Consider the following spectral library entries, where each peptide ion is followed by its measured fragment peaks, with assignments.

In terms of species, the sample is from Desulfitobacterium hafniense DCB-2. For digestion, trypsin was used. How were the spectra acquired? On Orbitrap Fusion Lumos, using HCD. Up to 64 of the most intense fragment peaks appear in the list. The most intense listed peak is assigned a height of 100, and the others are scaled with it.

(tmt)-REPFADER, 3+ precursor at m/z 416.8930
102.0558,6 [imm. E]
112.0879,5 [imm. R-NH3]
115.0876,7
116.0716,9
120.0818,12 [imm. F]
154.0624,5
158.0937,8 [y1-NH3]
172.6298,5
175.1204,36 [y1]
178.2537,16
179.6432,3
181.0986,4
187.0728,2 [internal-AD]
193.6408,22 [b1++]
202.6461,4
209.0935,3 [internal-EP-H2O]
211.1207,3
214.6409,5
217.0837,3 [internal-DE-CO]
217.1353,7 [internal-PF-CO]
226.8754,2
227.1044,5 [internal-EP]
228.6379,3
230.1720,5 [tag ion]
244.1553,2
244.1652,47
245.0788,2 [internal-DE]
245.1303,5 [internal-PF]
247.1987,4
252.0997,4
258.1628,6 [b2++]
269.1267,8
286.1532,8 [y2-H2O]
287.1372,10 [y2-NH3]
304.1639,100 [y2]
306.6893,3 [b3++]
334.1418,2 [internal-FAD]
341.2527,4
344.2524,8
366.2269,19
369.2480,18
380.2243,7 [b4++]
386.2749,4 [b1]
401.7452,8
402.1646,4 [y3-NH3]
419.1918,7 [y3]
424.2560,3
431.1957,4 [internal-PFAD]
437.2647,6
437.7657,7
470.2963,19
473.2569,19 [b6++]
480.2795,3
482.2627,3
490.2290,15 [y4]
498.2913,60 [b2-NH3]
546.7823,3
595.3445,6 [b3-NH3]
637.2976,11 [y5]
714.4182,3
734.3511,15 [y6]
742.4131,6 [b4-NH3]
787.3791,2
788.3781,5
How sure: 99%

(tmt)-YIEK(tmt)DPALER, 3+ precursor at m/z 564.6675
116.0716,3
136.0769,4 [imm. Y]
158.0937,4 [y1-NH3]
169.0986,6 [internal-PA]
175.1204,30 [y1]
176.1612,3
178.2549,4
181.0986,8
230.1721,31 [tag ion]
243.1359,3 [internal-IE]
248.6454,10
269.1267,3
282.1835,4 [internal-PAL]
287.1374,4 [y2-NH3]
365.2419,4 [a1]
376.2791,10
393.2369,11 [b1]
400.2225,4 [y3-NH3]
411.2271,3 [internal-PALE]
416.2379,7
459.3169,3
473.2966,3 [internal-K(tmt)D]
496.2834,10
496.8172,4 [b4++]
505.3239,3
506.3231,7 [b2]
518.3388,6
543.8274,6
546.3495,6
553.8297,3
554.3310,66 [b5++]
568.3138,5 [y5-NH3]
585.3399,100 [y5]
593.3621,5
602.3401,3 [internal-EK(tmt)D]
602.8576,3 [b6++]
607.3726,4 [a3]
624.3791,5
624.8804,8
635.3657,6 [b3]
638.3766,13 [b7++]
638.8779,21 [b7++ M+1]
641.3218,6
650.3821,3 [y9++]
650.8837,5 [y9++ M+1]
681.4226,3
694.9204,4 [b8++]
695.4204,8
715.4243,5 [internal-IEK(tmt)D]
732.4157,6
759.4269,5
759.9403,6
767.4337,8
767.9343,28
834.5013,5
843.3745,8
878.4883,5
907.3727,8
949.5269,13
950.5267,25
953.5343,8
1375.7300,3
1376.7321,5
1378.7339,6
How sure: 99%

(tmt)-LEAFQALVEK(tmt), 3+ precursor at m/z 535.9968
101.0716,11 [imm. Q]
120.0816,49 [imm. F]
120.0868,1
155.0825,1
157.1346,4 [internal-AL-CO]
165.1034,3
172.1092,1 [internal-QA-CO]
173.1508,1
176.1608,1
178.2508,3
185.1298,2 [internal-AL]
185.1661,7 [internal-LV-CO]
188.1609,1
200.1043,1 [internal-QA]
201.1247,3 [internal-VE-CO]
213.1612,2 [internal-LV]
229.1199,2 [internal-VE]
230.1718,21 [tag ion]
244.1596,1 [y2-H2O++]
276.1363,6 [internal-FQ]
315.2619,3 [a1]
331.7096,1
343.2571,7 [b1]
345.7077,6
354.2208,3
376.2789,40 [y1]
409.7373,5
444.3057,4 [a2]
445.2566,3
472.3010,28 [b2]
487.3120,10 [y2-H2O]
505.3226,85 [y2]
515.3438,7 [a3]
525.3279,3 [b3-H2O]
543.3386,100 [b3]
586.3818,1 [y3-H2O]
604.3916,63 [y3]
662.4128,10 [a4]
672.3970,1 [b4-H2O]
690.4078,57 [b4]
707.4345,9
717.4767,16 [y4]
788.5140,10 [y5]
790.4719,7 [a5]
818.4673,45 [b5]
844.4834,2
861.5096,5 [a6]
872.4792,2 [b6-NH3]
889.5048,40 [b6]
975.5981,1
1002.5897,4 [b7]
1003.5923,5 [b7 M+1]
How sure: 99%

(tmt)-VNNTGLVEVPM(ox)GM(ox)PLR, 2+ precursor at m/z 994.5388
116.0715,4
158.0935,4 [y1-NH3]
175.1203,20 [y1]
176.1609,6
178.2502,5
183.1506,8
186.1543,4
229.1313,10
230.1720,62 [tag ion]
230.1800,5
271.1786,5 [y2-NH3]
301.2462,28 [a1]
321.1581,6
325.2257,5
329.2414,26 [b1]
342.2166,10
368.2321,15 [y3-NH3]
383.2432,37
385.1558,4
385.2591,16 [y3]
415.2910,6 [a2]
443.2854,18 [b2]
525.3188,8 [y5-CH4SO]
529.3342,8 [a3]
557.3290,20 [b3]
565.3223,4
580.3243,6
630.3832,13 [a4]
658.3792,11 [b4]
677.3781,16
678.4098,5
688.3822,10
705.4092,16
715.3986,24 [b5]
765.4402,5
800.4893,19 [a6]
804.4785,21
811.4587,4 [b6-NH3]
828.4844,33 [b6]
895.4982,7
899.5565,11 [a7]
908.5256,8
922.0245,15
927.5535,37 [b7]
930.5375,100
933.5208,8
955.0255,4
962.5369,7 [precursor-CH4SO++]
1011.5741,4
1028.6028,7 [a8]
1032.5928,13
1039.5710,4 [b8-NH3]
1056.5969,58 [b8]
1110.6448,5
1127.6707,20 [a9]
1138.6388,5 [b9-NH3]
1145.6768,5
1155.6656,30 [b9]
1202.6974,16
1303.7433,11
1417.7937,7
1531.8313,22
1701.9374,16
1704.9495,11
How sure: 99%

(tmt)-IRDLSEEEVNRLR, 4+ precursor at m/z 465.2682
102.0559,49 [imm. E]
112.0879,16 [imm. R-NH3]
115.0876,11
158.0938,11 [y1-NH3]
175.1205,84 [y1]
178.2500,16
178.2565,9
183.1143,13 [internal-LS-H2O]
189.0886,14 [internal-SE-CO]
201.1250,20 [internal-LS]
217.0837,18 [internal-SE]
230.1721,22 [tag ion]
241.0838,13 [internal-EE-H2O]
250.1835,15 [b2++]
254.1269,15
259.0947,14 [internal-EE]
259.1891,16
271.1662,9 [y4-NH3++]
271.1786,9 [y2-NH3]
271.7048,40
278.1730,10
288.2054,34 [y2]
307.6975,59 [b3++]
315.2620,14 [a1]
329.2141,65 [y5++]
343.2574,23 [b1]
360.2841,11
364.2397,10 [b4++]
393.7359,40 [y6++]
393.7587,11
407.7562,24 [b5++]
427.2813,21 [y3-NH3]
458.2572,47 [y7++]
458.2807,47
461.0137,14 [precursor-NH3++++]
472.2780,76 [b6++]
482.3329,18 [b2-NH3]
513.7737,15 [y8-H2O++]
522.7781,23 [y8++]
522.8026,51
524.2930,27 [b11+++]
525.3755,11
530.6263,10
536.7999,87 [b7++]
541.3246,100 [y4-NH3]
552.2935,22
561.9745,10
566.2956,71 [y9++]
567.3101,11
567.6458,33
567.9809,40
578.3170,11
587.3236,44
597.3603,97 [b3-NH3]
601.3211,72 [b8++]
622.8378,32 [y10++]
640.3935,38 [y5-NH3]
680.3516,14 [y11++]
708.3775,9
710.4459,14 [b4-NH3]
769.4364,22 [y6-NH3]
797.4786,10 [b5-NH3]
898.4808,15 [y7-NH3]
1072.5894,9 [b7]
How sure: 99%

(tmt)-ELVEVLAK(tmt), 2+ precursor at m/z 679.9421
173.1510,5
175.1578,2
176.1612,4
176.1675,1
185.1664,4 [internal-LV-CO]
186.1545,5
188.1613,6
201.0887,1
201.1251,3 [internal-VE-CO]
205.0958,1
213.1616,4 [internal-LV]
218.1519,2
229.1203,6 [internal-VE]
229.1688,1
230.1722,73 [tag ion]
230.1787,3
248.1830,2
289.1896,2
292.1998,1
293.1969,1
317.1842,1
324.1948,2 [internal-LVE-H2O]
328.1898,3 [internal-VEV]
331.2212,31 [a1]
342.2057,7 [internal-LVE]
359.2166,80 [b1]
376.2798,39 [y1]
413.2435,2 [internal-EVLA]
441.2752,3 [internal-LVEV]
444.3068,20 [a2]
447.3178,44 [y2]
471.2498,1
471.3184,2
472.3021,70 [b2]
543.3763,12 [a3]
560.4031,44 [y3]
570.3875,2
571.3716,48 [b3]
659.4726,31 [y4]
670.9388,6 [precursor-H2O++]
672.4207,13 [a4]
682.4052,2 [b4-H2O]
700.4155,100 [b4]
770.5056,5 [y5-H2O]
771.4907,10 [y5-NH3]
788.5165,36 [y5]
798.4984,2
799.4852,61 [b5]
884.5755,3 [a6]
887.5863,24 [y6]
912.5704,34 [b6]
983.6082,16 [b7]
1000.6710,20 [y7]
1001.6169,3
1111.7048,2
1129.7156,10
1182.7446,2
1183.7362,2
1185.7515,1
1186.7437,3
1200.7552,23
1201.7533,27
1203.7626,23
1204.7606,25
How sure: 99%